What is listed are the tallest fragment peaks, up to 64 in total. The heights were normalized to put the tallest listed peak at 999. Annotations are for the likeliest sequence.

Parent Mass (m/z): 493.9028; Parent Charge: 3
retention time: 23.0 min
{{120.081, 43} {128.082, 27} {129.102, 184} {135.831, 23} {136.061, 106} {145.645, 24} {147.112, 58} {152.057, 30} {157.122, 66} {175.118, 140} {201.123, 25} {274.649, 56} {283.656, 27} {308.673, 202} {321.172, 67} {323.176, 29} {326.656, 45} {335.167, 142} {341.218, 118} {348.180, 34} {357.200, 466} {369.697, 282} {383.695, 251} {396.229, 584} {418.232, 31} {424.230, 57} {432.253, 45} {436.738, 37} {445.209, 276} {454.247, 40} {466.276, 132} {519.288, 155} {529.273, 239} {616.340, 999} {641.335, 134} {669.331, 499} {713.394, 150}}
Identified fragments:
175.12  y_1
432.25  y_4
519.29  y_5
616.34  y_6
308.67  y_6++
713.39  y_7
357.20  y_7++
529.27  b_4
396.23  b_3-H2O
669.33  b_6-H3PO4
335.17  b_6-H3PO4++
383.70  b_7-H3PO4++
Assignment: KREDS[Phospho]APPSSVAR (0.99)
Mods: phosphorylation on S5; Calculated mass: 1478.6879 Da; Bonds covered: 6 of 12; Order not shown by the fragments: K1-D4, S5-A6, S10-A12

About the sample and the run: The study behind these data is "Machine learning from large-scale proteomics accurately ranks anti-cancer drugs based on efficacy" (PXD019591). organism=Homo sapiens. Experimental condition: material: cancer cell line. The digesting enzyme was trypsin. Mass spectrometer used: Q Exactive Plus.